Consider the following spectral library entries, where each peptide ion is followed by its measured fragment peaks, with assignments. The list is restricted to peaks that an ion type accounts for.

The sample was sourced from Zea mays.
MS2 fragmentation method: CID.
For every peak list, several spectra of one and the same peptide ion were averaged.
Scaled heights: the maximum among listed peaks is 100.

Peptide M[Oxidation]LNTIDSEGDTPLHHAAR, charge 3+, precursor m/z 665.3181
216.093 10 int(NT)
233.128 21 a(2)
261.121 29 b(2)
317.188 11 y(3)
375.164 21 b(3)
451.745 23 y(8)++
454.246 23 y(4)
476.210 21 b(4)
537.768 9 y(10)++
571.286 12 b(5)-H2O
602.285 21 y(11)++
643.970 26 prec-CH4SO+++
645.805 41 y(12)++
659.302 24 prec-H2O+++
659.636 53 prec-NH3+++
694.316 8 y(13)-H2O++
703.317 96 y(13)++
704.375 11 y(6)
759.862 76 y(14)++
762.327 9 b(14)-NH3++
773.352 10 b(7)-H2O
801.447 43 y(7)
810.387 60 y(15)++
858.399 11 y(16)-H2O++
858.908 36 y(16)-NH3++
867.405 100 y(16)++
902.478 21 y(8)
1074.523 20 y(10)
1075.417 13 b(10)-NH3
1405.617 8 y(13)
Assignment confidence: 99%

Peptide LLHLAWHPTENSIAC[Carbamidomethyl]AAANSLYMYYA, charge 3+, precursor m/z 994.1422
253.113 55 y(2)
364.235 14 b(3)
416.181 34 y(3)
547.212 22 y(4)
691.341 14 b(12)-H2O++
710.280 21 y(5)
756.896 35 b(13)++
792.412 35 b(14)++
792.913 53 b(14)++ 13C
907.941 25 b(16)++
910.377 13 y(7)
943.463 43 b(17)++
978.979 27 b(18)++
988.481 20 prec-NH3+++
1036.014 16 b(19)++
1069.554 13 b(9)
1078.463 13 y(9)-NH3
1079.528 42 b(20)++
1080.016 28 b(20)++ 13C
1095.461 13 y(9)
1127.054 18 b(21)-H2O++
1217.582 100 b(22)++
1283.104 70 b(23)++
1364.643 27 b(24)++
1397.583 16 y(12)
Assignment confidence: 99%

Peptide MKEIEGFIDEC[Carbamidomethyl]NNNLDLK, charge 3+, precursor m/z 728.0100
260.191 35 y(2)
375.217 28 y(3)
433.202 33 int(GFID)
488.299 20 y(4)
495.728 20 y(8)++
502.264 20 b(4)
532.250 24 b(9)++
602.346 24 y(5)
609.251 12 y(10)-NH3++
617.758 14 y(10)++
631.302 46 b(5)
665.301 11 y(11)-H2O++
674.301 28 y(11)++
688.318 22 b(6)
716.384 40 y(6)
722.313 32 prec-NH3+++
722.659 24 prec-NH3+++ 13C
776.340 10 y(13)++
776.849 11 y(13)++ 13C
790.837 20 b(13)++
813.392 20 y(7)-NH3
830.425 66 y(7)
835.393 100 b(7)
847.845 29 b(14)++
920.478 9 a(8)
948.466 38 b(8)
953.392 12 b(16)-NH3++
961.907 27 b(16)++
990.453 53 y(8)
1063.512 15 b(9)
1119.479 16 y(9)
1192.546 27 b(10)
1217.510 15 y(10)-NH3
1234.528 21 y(10)
Assignment confidence: 99%

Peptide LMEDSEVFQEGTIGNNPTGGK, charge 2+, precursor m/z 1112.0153
459.250 50 y(5)
573.290 26 y(6)
687.331 22 y(7)
705.263 33 b(6)
744.352 100 y(8)
786.320 20 b(7)-H2O
804.336 47 b(7)
857.434 28 y(9)
951.403 25 b(8)
958.485 22 y(10)
1015.499 51 y(11)
1016.515 17 y(11) 13C
1079.455 20 b(9)
1102.994 16 prec-H2O++
1103.484 29 prec-NH3++
1144.546 21 y(12)
1145.545 22 y(12) 13C
1208.500 26 b(10)
1419.664 19 y(14)
Assignment confidence: 99%